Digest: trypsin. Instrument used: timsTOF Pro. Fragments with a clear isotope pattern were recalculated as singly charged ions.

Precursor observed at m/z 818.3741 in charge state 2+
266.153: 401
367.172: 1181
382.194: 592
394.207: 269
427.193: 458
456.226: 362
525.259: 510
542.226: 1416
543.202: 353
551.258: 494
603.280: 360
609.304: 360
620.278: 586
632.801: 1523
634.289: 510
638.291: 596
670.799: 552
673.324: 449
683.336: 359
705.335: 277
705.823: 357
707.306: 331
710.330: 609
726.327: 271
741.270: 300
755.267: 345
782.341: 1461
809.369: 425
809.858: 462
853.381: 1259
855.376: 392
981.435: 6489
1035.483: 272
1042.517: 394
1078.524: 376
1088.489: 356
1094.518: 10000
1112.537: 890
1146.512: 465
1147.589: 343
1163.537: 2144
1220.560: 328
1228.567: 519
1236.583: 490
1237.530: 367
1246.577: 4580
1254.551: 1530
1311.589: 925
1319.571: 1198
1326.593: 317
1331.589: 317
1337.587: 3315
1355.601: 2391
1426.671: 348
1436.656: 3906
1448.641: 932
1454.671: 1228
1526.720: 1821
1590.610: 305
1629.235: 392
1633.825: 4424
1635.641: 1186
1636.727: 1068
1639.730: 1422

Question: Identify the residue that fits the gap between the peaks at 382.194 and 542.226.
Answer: For a gap of 160.032, the match is cysteine (C) with carbamidomethylation, with residue mass 160.031.

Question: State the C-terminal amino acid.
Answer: Y, tyrosine.

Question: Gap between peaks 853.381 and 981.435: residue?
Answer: Difference 128.054, in line with glutamine (Q) (residue mass 128.059).

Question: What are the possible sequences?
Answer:
#1 HTQPSSSGAQLC(+57.02)TVY (0.99)

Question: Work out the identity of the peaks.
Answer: {"367.172": "b3", "382.194": "y3", "427.193": "b9(2+)", "542.226": "y4", "551.258": "b5", "620.278": "b6-H2O", "638.291": "b6", "707.306": "b7-H2O", "782.341": "b8", "809.369": "precursor-H2O(2+)", "809.858": "precursor-NH3(2+)", "853.381": "b9", "981.435": "b10", "1094.518": "b11", "1237.530": "b12-NH3", "1254.551": "b12", "1337.587": "b13-H2O", "1355.601": "b13", "1426.671": "a14", "1436.656": "b14-H2O", "1454.671": "b14"}

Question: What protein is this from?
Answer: Fatty acid synthase (Fasn, P19096), residues 1546 to 1560.

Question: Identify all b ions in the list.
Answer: b3, b5, b6, b8, b9, b10, b11, b12, b13 and b14.